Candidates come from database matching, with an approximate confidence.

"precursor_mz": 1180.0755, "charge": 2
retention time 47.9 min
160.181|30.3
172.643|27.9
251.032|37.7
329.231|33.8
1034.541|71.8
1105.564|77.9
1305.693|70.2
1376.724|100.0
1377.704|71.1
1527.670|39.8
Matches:
#1 VDDEGPQEIASLAGTLNTMLER, uncertain
Neutral mass: 2358.136 Da
Peaks accounted for: 1034.541 y9, 1105.564 y10, 1305.693 y12, 1376.724 y13

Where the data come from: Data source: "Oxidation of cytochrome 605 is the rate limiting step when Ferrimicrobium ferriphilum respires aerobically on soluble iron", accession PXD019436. This sample is of Ferrimicrobium acidiphilum DSM 19497 origin. The sample: strain: DSM 19497; material: cells. The digesting enzyme was trypsin. Instrument: Orbitrap Fusion, HCD.